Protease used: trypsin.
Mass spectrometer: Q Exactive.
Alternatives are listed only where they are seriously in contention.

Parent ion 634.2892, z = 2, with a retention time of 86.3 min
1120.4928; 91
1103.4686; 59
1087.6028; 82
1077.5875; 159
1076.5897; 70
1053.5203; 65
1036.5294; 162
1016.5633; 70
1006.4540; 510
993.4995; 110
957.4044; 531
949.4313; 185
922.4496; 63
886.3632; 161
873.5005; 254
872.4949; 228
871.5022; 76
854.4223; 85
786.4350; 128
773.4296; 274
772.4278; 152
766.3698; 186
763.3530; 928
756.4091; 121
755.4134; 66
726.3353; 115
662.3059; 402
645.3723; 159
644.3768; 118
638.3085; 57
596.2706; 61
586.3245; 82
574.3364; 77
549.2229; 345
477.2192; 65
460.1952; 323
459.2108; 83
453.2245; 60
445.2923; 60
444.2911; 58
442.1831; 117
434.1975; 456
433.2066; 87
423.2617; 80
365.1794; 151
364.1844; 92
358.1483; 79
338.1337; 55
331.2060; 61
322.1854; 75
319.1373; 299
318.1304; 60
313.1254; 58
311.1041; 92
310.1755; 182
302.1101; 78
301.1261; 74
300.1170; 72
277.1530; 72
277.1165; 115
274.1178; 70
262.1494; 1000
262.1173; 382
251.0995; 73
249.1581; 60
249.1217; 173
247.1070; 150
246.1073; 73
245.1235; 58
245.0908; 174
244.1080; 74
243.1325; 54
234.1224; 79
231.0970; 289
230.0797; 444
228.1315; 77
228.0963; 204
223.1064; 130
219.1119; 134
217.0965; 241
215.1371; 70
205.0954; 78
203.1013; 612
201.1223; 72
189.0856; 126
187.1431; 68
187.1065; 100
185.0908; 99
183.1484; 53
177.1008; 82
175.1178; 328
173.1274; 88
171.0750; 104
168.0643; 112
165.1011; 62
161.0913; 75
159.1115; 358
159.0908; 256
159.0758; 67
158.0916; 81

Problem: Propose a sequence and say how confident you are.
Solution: {"FNGWTLDGDSR": "99%"}

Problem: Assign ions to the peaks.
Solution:
  158.0916 y1-NH3
  159.0908 imm(W)
  175.1178 y1
  234.1224 a2
  244.1080 b2-H2O
  245.0908 b2-NH3
  245.1235 y2-NH3
  262.1173 b2
  262.1494 y2
  301.1261 b3-H2O
  302.1101 b3-NH3
  319.1373 b3
  358.1483 NGW internal
  434.1975 y4
  549.2229 y5
  662.3059 y6
  763.3530 y7
  949.4313 y8
  1006.4540 y9
  1103.4686 y10-NH3
  1120.4928 y10

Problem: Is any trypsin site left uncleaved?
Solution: None were missed.

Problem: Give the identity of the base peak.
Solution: At m/z 262.1494: y2, corresponding to the last 2 residues (SR), charge 1+.

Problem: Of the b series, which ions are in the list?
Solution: b2 and b3.